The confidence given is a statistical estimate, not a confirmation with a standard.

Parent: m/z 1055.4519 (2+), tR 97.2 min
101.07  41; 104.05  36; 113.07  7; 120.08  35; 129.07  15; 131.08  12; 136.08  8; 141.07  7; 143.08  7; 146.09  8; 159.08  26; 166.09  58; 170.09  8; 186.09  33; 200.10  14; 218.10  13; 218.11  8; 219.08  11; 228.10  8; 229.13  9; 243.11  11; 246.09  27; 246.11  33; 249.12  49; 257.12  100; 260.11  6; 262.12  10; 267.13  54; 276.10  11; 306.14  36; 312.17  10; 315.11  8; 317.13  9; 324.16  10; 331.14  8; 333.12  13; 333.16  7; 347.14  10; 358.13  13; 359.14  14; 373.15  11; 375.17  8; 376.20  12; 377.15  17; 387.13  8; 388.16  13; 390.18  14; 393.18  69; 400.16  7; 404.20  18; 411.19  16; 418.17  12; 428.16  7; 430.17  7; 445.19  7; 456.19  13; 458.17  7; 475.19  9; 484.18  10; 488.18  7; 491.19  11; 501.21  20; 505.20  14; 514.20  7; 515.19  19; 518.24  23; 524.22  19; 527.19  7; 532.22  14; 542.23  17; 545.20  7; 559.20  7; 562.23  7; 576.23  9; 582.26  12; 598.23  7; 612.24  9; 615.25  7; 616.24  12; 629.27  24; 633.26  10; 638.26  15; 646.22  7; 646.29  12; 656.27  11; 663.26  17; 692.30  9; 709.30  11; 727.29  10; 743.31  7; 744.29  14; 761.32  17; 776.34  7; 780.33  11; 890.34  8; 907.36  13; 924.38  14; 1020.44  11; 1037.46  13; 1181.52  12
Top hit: AGQFNQDYLSGMAANMSGTF
Assignment confidence: 99%
Modifications: none | Chemical formula: C90H132N24O31S2 | Calculated mass: 2108.8932 Da | Cleavages seen: 14 of 19 | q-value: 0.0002 | Protein match: Annexin A11 (ANXA11, P50995) | Organism: Homo sapiens | Observed mass: 2108.889 Da
Matched peaks: [(166.09, "y1"), (267.13, "y2"), (324.16, "y3"), (411.19, "y4"), (542.23, "y5"), (656.27, "y6"), (129.07, "b2"), (257.12, "b3"), (518.24, "b5"), (646.29, "b6"), (761.32, "b7"), (924.38, "b8"), (1037.46, "b9"), (1181.52, "b11"), (249.12, "y2-H2O"), (306.14, "y3-H2O"), (393.18, "y4-H2O"), (524.22, "y5-H2O"), (638.26, "y6-H2O"), (709.30, "y7-H2O"), (780.33, "y8-H2O"), (501.21, "b5-NH3"), (629.27, "b6-NH3"), (743.31, "b7-H2O"), (744.29, "b7-NH3"), (907.36, "b8-NH3"), (1020.44, "b9-NH3"), (101.07, "a2"), (229.13, "a3"), (131.08, "internal GT-CO"), (141.07, "internal GT-H2O"), (143.08, "internal AA"), (159.08, "internal GT"), (186.09, "internal GQ"), (218.10, "internal NM-CO"), (219.08, "internal MS"), (228.10, "internal SGT-H2O"), (243.11, "internal NQ"), (246.09, "internal NM"), (246.11, "internal SGT"), (260.11, "internal GMA"), (262.12, "internal FN"), (276.10, "internal SGM"), (315.11, "internal NMS-H2O"), (317.13, "internal ANM"), (331.14, "internal GMAA"), (333.12, "internal NMS"), (333.16, "internal GQF"), (347.14, "internal SGMA"), (358.13, "internal NQD"), (377.15, "internal MSGT"), (388.16, "internal MAAN"), (390.18, "internal QFN"), (505.20, "internal FNQD"), (104.05, "imm. M"), (120.08, "imm. F"), (136.08, "imm. Y")]

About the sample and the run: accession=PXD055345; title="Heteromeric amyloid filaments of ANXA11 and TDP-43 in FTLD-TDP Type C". Source organism: Homo sapiens. The sample: material: prefrontal cortex, sarkosyl-insoluble filament extract; clinical group: FTLD-TDP type C; extract: sarkosyl-insoluble, chymotrypsin digest; fraction: 2. Proteins were cut into peptides with chymotrypsin. Tandem mass spectra were obtained on Q Exactive Plus by means of HCD fragmentation.